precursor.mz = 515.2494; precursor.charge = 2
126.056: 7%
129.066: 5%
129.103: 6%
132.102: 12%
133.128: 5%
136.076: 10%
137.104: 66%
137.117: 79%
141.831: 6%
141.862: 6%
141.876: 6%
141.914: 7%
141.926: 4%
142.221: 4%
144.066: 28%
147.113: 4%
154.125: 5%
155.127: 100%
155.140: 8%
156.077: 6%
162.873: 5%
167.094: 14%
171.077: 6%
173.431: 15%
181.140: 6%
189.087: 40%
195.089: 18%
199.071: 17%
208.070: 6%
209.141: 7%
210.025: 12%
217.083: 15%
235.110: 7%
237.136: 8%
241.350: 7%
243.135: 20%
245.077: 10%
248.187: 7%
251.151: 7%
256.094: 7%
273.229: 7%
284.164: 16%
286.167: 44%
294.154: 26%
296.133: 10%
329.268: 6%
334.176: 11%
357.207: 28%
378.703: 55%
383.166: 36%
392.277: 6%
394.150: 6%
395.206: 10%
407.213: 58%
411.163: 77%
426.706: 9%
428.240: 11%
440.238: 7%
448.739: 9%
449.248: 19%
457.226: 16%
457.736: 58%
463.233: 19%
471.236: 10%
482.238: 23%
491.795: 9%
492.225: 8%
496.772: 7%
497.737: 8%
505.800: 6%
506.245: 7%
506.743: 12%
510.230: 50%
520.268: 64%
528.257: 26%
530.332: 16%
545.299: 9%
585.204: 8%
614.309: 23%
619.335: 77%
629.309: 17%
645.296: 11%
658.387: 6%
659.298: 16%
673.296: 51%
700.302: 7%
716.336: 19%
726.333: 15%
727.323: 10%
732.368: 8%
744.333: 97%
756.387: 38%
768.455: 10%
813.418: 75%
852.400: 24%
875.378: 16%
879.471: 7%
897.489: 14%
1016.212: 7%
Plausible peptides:
#1 DTGHVYAMK[Label:13C(6)15N(2)], 99%
Modifications: a heavy SILAC label on K9
Elemental formula: C38[13C]6H68N10[15N]2O14S
Bond coverage: 8 of 8
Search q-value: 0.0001
Protein match: Serine/threonine-protein kinase 38 (STK38, Q15208)
Position in protein: 110-118
Measured neutral mass: 1028.484 Da
Order not fixed by the main ion series: none
Assignments: 155.13 (y1) | 286.17 (y2) | 357.21 (y3) | 520.27 (y4) | 619.34 (y5) | 756.39 (y6) | 378.70 (y6++) | 813.42 (y7) | 407.21 (y7++) | 457.74 (y8++) | 217.08 (b2) | 411.16 (b4) | 510.23 (b5) | 673.30 (b6) | 744.33 (b7) | 875.38 (b8) | 137.12 (y1-H2O) | 199.07 (b2-H2O) | 256.09 (b3-H2O) | 492.23 (b5-H2O) | 726.33 (b7-H2O) | 189.09 (a2) | 383.17 (a4) | 482.24 (a5) | 645.30 (a6) | 716.34 (a7) | 506.25 (parent-H2O++) | 506.74 (parent-NH3++) | 167.09 (internal GH-CO) | 195.09 (internal GH) | 209.14 (internal HV-CO) | 235.11 (internal YA) | 237.14 (internal HV) | 294.15 (internal GHV) | 334.18 (internal VYA) | 395.21 (internal TGHV) | 471.24 (internal HVYA) | 136.08 (imm Y)

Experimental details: Sample from Homo sapiens. Conditions of this sample: strain: HEK293T; material: cells; extract: FLAG pull-down of PP7-tagged RNA. Digestion protease: trypsin. The mass spectrometer used was Orbitrap Fusion, with HCD as the fragmentation method.